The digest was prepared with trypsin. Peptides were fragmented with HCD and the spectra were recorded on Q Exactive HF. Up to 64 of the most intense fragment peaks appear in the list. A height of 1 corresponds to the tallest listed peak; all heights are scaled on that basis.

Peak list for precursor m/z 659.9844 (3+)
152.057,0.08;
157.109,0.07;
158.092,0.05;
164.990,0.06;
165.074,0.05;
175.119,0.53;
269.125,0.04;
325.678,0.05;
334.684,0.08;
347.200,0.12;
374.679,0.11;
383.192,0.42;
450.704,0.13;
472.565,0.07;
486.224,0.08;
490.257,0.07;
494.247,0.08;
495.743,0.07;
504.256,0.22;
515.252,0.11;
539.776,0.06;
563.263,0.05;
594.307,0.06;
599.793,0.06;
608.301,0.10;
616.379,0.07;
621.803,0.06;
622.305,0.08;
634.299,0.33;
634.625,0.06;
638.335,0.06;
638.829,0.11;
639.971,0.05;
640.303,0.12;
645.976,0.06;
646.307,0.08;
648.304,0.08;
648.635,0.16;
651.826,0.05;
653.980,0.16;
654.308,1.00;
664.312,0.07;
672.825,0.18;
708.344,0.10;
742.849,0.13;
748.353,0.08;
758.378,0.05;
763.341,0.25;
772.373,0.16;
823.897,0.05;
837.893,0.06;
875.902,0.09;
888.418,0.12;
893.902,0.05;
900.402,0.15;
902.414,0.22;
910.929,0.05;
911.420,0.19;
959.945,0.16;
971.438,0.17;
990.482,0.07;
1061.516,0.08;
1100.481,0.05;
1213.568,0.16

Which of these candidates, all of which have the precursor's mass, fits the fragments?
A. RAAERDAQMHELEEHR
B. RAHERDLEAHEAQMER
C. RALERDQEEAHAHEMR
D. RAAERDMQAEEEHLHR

It is B, RAHERDLEAHEAQMER.

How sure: confident
Marked peaks: y1 at 175.119; y4 at 563.263; y5 at 634.299; y6 at 763.341; y7 at 900.402; y7(2+) at 450.704; y8 at 971.438; y8(2+) at 486.224; y9 at 1100.481; y10 at 1213.568; y12(2+) at 742.849; y14(2+) at 875.902; y15(2+) at 911.420; b4 at 494.247; b5(2+) at 325.678; b6(2+) at 383.192; b8(2+) at 504.256; b9(2+) at 539.776; b10(2+) at 608.301; b11(2+) at 672.825; b12(2+) at 708.344; b13(2+) at 772.373; b14(2+) at 837.893; b15(2+) at 902.414; y1-18 at 157.109; y1-17 at 158.092; b6-17 at 748.353; b6-17(2+) at 374.679; b8-17 at 990.482; b8-17(2+) at 495.743; b9-17 at 1061.516; b10-17(2+) at 599.793; b11-17(2+) at 664.312; b15-17(2+) at 893.902; parent-18(3+) at 653.980; parent-17(3+) at 654.308